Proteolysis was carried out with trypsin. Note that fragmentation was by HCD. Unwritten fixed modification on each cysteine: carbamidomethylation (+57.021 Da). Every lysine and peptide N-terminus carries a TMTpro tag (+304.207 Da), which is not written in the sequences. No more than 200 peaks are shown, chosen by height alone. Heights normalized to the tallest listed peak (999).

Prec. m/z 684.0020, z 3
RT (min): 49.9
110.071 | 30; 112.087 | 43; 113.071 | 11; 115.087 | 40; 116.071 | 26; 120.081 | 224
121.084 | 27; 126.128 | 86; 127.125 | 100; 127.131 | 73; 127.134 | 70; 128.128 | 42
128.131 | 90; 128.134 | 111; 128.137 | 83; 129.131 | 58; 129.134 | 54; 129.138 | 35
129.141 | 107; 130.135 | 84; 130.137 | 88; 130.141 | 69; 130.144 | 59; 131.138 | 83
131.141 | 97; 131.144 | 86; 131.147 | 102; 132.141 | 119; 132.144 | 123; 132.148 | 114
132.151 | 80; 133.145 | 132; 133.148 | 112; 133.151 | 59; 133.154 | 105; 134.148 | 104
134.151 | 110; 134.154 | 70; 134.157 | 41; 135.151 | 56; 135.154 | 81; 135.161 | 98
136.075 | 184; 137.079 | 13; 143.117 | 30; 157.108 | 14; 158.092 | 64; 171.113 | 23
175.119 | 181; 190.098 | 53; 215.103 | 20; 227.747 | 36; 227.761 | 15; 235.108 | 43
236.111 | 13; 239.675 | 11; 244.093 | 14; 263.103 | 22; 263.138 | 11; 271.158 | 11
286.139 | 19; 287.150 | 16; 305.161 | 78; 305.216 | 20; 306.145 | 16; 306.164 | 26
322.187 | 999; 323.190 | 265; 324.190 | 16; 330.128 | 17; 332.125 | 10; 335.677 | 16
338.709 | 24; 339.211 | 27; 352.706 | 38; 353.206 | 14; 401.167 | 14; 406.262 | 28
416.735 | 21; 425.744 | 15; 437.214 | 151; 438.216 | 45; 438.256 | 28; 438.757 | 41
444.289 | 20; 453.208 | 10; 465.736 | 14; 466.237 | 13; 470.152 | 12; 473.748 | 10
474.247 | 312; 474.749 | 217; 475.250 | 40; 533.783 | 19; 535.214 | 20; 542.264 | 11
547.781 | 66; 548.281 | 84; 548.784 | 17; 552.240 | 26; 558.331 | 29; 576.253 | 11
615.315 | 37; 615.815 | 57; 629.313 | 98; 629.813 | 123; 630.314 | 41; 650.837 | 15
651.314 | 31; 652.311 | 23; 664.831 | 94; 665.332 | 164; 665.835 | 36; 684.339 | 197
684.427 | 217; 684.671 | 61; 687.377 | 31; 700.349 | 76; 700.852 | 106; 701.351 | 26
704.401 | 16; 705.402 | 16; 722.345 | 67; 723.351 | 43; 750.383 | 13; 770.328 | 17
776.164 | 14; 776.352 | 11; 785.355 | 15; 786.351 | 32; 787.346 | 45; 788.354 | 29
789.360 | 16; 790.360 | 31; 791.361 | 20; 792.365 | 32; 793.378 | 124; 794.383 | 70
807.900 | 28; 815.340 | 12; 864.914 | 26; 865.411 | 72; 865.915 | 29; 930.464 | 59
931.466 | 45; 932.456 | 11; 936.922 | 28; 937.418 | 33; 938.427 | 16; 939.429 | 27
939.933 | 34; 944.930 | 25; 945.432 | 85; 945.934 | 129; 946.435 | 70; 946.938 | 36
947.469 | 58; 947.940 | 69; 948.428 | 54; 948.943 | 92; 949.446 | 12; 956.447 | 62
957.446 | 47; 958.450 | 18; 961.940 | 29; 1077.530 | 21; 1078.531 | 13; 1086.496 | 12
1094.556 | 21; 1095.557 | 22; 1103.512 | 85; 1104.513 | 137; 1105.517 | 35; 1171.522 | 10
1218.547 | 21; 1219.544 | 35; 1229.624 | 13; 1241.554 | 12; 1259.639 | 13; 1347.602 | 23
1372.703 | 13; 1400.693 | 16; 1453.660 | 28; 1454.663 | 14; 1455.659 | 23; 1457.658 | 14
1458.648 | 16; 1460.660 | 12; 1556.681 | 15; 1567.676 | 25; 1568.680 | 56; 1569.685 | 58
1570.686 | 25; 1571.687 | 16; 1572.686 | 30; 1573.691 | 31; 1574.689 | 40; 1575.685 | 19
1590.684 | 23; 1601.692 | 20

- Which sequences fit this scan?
  RNEQDFYAAVDDFR
Estimated confidence: near certain, 99%

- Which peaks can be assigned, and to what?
  - y1, 175.119
- y2, 322.187
- y3, 437.214
- y4, 552.240
- y5, 651.314
- y6, 722.345
- y7, 793.378
- y8, 956.447
- y9, 1103.512
- y10, 1218.547
- b3, 704.401
- b3(2+), 352.706
- b4(2+), 416.735
- b5(2+), 474.247
- b6, 1094.556
- b6(2+), 547.781
- b7(2+), 629.313
- b8(2+), 664.831
- b9(2+), 700.349
- b12(2+), 864.914
- y1-H2O, 157.108
- y1-NH3, 158.092
- y2-NH3, 305.161
- y4-NH3, 535.214
- y7-NH3, 776.352
- y8-NH3, 939.429
- y9-NH3, 1086.496
- b2-NH3, 558.331
- b3-NH3, 687.377
- b5-NH3, 930.464
- b5-NH3(2+), 465.736
- b6-NH3, 1077.530
- internal-AV-CO, 143.117
- internal-AV, 171.113
- internal-VD, 215.103
- internal-YA, 235.108
- internal-NE, 244.093
- internal-DF, 263.103
- internal-AVD, 286.139
- internal-YAA, 306.145
- internal-VDD, 330.128
- internal-AVDD, 401.167
- immonium R-NH3, 112.087
- immonium F, 120.081
- immonium Y, 136.075
- tag ion, 305.216
- tag reporter, 126.128
- tag reporter, 127.125
- tag reporter, 127.131
- tag reporter, 127.134
- tag reporter, 128.128
- tag reporter, 128.131
- tag reporter, 128.134
- tag reporter, 128.137
- tag reporter, 129.131
- tag reporter, 129.134
- tag reporter, 129.138
- tag reporter, 129.141
- tag reporter, 130.135
- tag reporter, 130.137
- tag reporter, 130.141
- tag reporter, 130.144
- tag reporter, 131.138
- tag reporter, 131.141
- tag reporter, 131.144
- tag reporter, 131.147
- tag reporter, 132.141
- tag reporter, 132.144
- tag reporter, 132.148
- tag reporter, 132.151
- tag reporter, 133.145
- tag reporter, 133.148
- tag reporter, 133.151
- tag reporter, 133.154
- tag reporter, 134.148
- tag reporter, 134.151
- tag reporter, 134.154
- tag reporter, 134.157
- tag reporter, 135.151
- tag reporter, 135.154
- tag reporter, 135.161
- immonium F+i, 121.084
- immonium Y+i, 137.079
- internal-YA+i, 236.111
- y2-NH3+i, 306.164
- y2+i, 323.190
- y2+2i, 324.190
- b3(2+)+i, 353.206
- y3+i, 438.216
- b5-NH3(2+)+i, 466.237
- b5(2+)+i, 474.749
- b5(2+)+2i, 475.250
- b6(2+)+i, 548.281
- b6(2+)+2i, 548.784
- b7(2+)+i, 629.813
- b7(2+)+2i, 630.314
- y5+i, 652.311
- b9(2+)+i, 700.852
- b9(2+)+2i, 701.351
- y6+i, 723.351
- y7+i, 794.383
- b5-NH3+i, 931.466
- y8+i, 957.446
- y8+2i, 958.450
- b6-NH3+i, 1078.531
- b6+i, 1095.557

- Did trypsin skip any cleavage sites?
  Missed cleavage count: 1; located after R1.

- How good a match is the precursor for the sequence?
  With a calculated m/z of 684.0032, the error comes to -1.7 ppm.

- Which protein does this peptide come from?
  Protein ECT2 (ECT2, Q9H8V3), residues 250 to 263.

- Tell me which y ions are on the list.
  y1, y2, y3, y4, y5, y6, y7, y8, y9 and y10.